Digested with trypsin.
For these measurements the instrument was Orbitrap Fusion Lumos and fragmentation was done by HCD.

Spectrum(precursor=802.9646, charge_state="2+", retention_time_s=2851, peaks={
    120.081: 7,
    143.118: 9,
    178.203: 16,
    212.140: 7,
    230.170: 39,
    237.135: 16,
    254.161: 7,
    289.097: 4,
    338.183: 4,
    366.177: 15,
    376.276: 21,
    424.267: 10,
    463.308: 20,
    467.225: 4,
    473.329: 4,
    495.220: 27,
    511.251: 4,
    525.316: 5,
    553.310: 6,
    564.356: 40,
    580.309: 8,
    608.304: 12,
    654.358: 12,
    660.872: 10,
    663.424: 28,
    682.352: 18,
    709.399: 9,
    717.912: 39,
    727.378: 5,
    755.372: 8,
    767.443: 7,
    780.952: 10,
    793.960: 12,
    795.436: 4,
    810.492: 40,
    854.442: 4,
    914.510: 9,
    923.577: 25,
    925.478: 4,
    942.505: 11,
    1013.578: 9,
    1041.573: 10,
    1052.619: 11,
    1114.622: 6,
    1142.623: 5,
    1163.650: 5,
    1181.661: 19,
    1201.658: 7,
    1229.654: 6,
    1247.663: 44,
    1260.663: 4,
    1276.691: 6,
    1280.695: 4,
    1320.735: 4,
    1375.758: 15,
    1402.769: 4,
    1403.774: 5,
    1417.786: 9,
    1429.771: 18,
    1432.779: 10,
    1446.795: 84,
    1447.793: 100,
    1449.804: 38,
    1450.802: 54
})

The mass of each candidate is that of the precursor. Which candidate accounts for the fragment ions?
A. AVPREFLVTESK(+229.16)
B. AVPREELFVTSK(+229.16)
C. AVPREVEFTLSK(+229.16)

B, which is AVPREELFVTSK(+229.16).

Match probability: 99%
Interpreted peaks:
ion	m/z
y3	564.356
y5	810.492
intact tag	230.170
y10 2+	717.912
y4	663.424
y6	923.577
y1	376.276
y2	463.308
y8	1181.661
b6	682.352
a6	654.358
precursor-H2O 2+	793.960
y7	1052.619
b8	942.505
b4	424.267
y9-NH3 2+	660.872
b9	1041.573
a9	1013.578
y10-NH3 2+	709.399
a2	143.118
a8	914.510
y10-NH3	1417.786
immonium F	120.081
a11	1201.658
y11 2+	767.443
a10	1114.622
b5	553.310
b11	1229.654
y8-H2O	1163.650
a5	525.316
b10	1142.623
y9-NH3	1320.735
b7	795.436
b8-NH3	925.478